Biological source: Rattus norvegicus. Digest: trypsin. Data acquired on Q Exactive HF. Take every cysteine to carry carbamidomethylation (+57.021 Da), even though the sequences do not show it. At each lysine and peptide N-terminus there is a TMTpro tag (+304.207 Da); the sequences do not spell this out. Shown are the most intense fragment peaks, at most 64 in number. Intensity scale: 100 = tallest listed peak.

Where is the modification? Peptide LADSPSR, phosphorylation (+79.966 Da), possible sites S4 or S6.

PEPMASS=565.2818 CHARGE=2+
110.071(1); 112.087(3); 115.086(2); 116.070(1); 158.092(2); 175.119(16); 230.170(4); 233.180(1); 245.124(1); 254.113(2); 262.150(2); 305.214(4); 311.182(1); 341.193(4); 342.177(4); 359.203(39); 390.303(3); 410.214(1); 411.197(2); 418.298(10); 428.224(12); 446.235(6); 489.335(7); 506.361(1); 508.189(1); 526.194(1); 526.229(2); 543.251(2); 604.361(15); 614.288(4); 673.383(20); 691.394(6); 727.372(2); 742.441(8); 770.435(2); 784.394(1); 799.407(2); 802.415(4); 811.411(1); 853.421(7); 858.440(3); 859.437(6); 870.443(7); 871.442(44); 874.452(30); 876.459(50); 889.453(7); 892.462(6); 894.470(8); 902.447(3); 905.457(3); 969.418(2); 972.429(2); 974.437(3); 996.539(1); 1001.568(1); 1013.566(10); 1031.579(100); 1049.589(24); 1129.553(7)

The evidence from y2 at 262.150 and y3 at 359.203 fits S4 and not S6. Assigned site S4: LADS(ph)PSR.

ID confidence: firm, 99%
Annotated peaks:
112.087 immonium R-NH3
158.092 y1-NH3
175.119 y1
245.124 y2-NH3
262.150 y2
305.214 tag ion
341.193 y3-H2O
342.177 y3-NH3
359.203 y3
390.303 a1
418.298 b1
428.224 y4-H3PO4
489.335 b2
508.189 y4-H2O
543.251 y5-H3PO4
604.361 b3
614.288 y6-H3PO4
673.383 b4-H3PO4
770.435 b5-H3PO4
1129.553 precursor